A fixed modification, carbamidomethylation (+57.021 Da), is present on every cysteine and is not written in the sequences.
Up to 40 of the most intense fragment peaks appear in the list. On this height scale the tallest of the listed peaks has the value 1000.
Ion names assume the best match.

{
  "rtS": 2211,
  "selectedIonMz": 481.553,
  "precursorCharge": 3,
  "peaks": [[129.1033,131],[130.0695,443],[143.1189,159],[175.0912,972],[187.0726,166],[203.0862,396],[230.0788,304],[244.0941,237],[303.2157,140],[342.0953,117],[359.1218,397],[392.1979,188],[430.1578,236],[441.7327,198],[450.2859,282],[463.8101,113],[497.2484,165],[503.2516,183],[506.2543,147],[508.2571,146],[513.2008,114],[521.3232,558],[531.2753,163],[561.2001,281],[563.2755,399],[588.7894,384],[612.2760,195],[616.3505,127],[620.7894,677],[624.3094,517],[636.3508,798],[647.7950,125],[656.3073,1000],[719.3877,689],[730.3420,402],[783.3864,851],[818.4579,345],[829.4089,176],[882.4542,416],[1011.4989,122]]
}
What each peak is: 303.2157 = y2 +RK; 450.2859 = y3 +F; 521.3232 = y4 +A; 636.3508 = y5 +D; 783.3864 = y6 +M(ox); 392.1979 = y6++; 882.4542 = y7 +V; 441.7327 = y7++; 1011.4989 = y8 +E; 506.2543 = y8++; 563.2755 = y9++ +N; 620.7894 = y10++ +D; 656.3073 = y11++ +A; 203.0862 = b2 +MA; 561.2001 = b5 +DNE; 129.1033 = y1-H2O; 719.3877 = y6-CH4SO; 818.4579 = y7-CH4SO; 497.2484 = y8-H2O++; 531.2753 = y9-CH4SO++; 588.7894 = y10-CH4SO++; 612.2760 = y10-NH3++; 624.3094 = y11-CH4SO++; 647.7950 = y11-NH3++; 175.0912 = a2; 187.0726 = AD internal; 230.0788 = DN internal; 244.0941 = NE internal; 359.1218 = DNE internal; 430.1578 = ADNE internal
Shortlist:
  MADNEVM(ox)DAFRK (0.99)
Mods: oxidation on M7 | Monoisotopic mass: 1441.6330 Da | Explained intensity: 85% | Cleavages seen: 10 of 11 | Source protein: Transcriptional adapter 3 (TADA3, O75528) | Position in protein: 386-397 | Taxon: Homo sapiens

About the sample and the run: Biological source: Homo sapiens. Enzyme: trypsin. Ions fragmented via HCD.